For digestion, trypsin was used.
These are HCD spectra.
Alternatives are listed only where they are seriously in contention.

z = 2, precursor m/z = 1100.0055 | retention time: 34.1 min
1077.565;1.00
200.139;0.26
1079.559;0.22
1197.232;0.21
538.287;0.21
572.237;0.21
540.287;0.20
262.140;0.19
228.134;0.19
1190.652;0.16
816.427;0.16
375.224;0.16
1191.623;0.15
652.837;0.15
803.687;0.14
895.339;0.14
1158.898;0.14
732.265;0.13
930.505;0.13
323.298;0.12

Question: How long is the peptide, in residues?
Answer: A total of 18 residues.

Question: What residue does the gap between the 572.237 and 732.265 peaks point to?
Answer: A residue mass of 160.031, that of cysteine (C) with carbamidomethylation, matches the observed gap of 160.028.

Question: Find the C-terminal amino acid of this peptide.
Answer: K (lysine).

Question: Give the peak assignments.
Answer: y2 (262.140); y3 (375.224); y4 (538.287); y9 (1077.565); y10 (1190.652); y11^2 (652.837); b2 (228.134); b5 (572.237); b6 (732.265); b7 (895.339); a2 (200.139)

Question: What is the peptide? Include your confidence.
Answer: NLDDNC[+57.0215]YNLPTNNLYIDK
Certainty: 0.99

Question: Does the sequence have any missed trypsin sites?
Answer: Zero.

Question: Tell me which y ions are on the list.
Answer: y2, y3, y4, y9, y10 and y11.

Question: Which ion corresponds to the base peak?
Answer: What appears at m/z 1077.565 is y9, namely the last 9 residues (PTNNLYIDK), charge 1+.

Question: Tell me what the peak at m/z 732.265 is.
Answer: m/z 732.265 = b6; the first 6 residues (NLDDNC), charge 1+.